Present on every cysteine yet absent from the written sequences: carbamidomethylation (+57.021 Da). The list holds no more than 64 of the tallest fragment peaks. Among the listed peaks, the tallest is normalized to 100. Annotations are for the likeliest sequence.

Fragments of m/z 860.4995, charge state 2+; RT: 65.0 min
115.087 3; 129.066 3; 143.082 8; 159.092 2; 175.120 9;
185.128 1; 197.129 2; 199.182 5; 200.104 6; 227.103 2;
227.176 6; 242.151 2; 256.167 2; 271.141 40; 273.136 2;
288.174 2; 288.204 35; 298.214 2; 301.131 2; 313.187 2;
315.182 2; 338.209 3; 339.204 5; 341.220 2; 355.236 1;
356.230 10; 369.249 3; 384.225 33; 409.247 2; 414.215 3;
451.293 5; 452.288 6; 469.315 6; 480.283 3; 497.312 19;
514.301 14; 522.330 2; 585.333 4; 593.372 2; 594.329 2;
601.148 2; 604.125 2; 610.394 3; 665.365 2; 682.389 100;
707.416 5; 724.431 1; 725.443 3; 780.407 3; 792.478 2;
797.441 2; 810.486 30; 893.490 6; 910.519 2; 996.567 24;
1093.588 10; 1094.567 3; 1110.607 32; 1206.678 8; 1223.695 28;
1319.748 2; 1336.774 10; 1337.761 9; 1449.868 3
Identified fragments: 175.120: y1 +R | 288.204: y2 +I | 514.301: y4 +PE | 585.333: y5 +A | 682.389: y6 +P | 810.486: y7 +K | 996.567: y8 +W | 1110.607: y9 +N | 1223.695: y10 +L | 1336.774: y11 +I | 1449.868: y12 +I | 143.082: b2 +AA | 271.141: b3 +Q | 384.225: b4 +I | 497.312: b5 +I | 610.394: b6 +L | 724.431: b7 +N | 910.519: b8 +W | 665.365: y6-NH3 | 792.478: y7-H2O | 1093.588: y9-NH3 | 1319.748: y11-NH3 | 480.283: b5-NH3 | 593.372: b6-NH3 | 707.416: b7-NH3 | 893.490: b8-NH3 | 115.087: a2 | 356.230: a4 | 469.315: a5 | 199.182: internal-II-CO | 200.104: internal-AQ | 227.103: internal-PE | 227.176: internal-II | 242.151: internal-QI | 273.136: internal-NW-CO | 301.131: internal-NW | 313.187: internal-AQI | 315.182: internal-WK | 341.220: internal-ILN | 355.236: internal-QII | 414.215: internal-LNW | 159.092: imm(W)
Match: AAQIILNWKPAPEIR
Probability correct: 0.99
Monoisotopic mass: 1718.9832 Da | Explained intensity: 88% | From protein: Interleukin-1 receptor-associated kinase-like 2 (IRAK2, O43187) | Measured neutral mass: 1718.984 Da

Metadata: Species of origin: Homo sapiens. The digesting enzyme was trypsin. Which fragmentation method? HCD.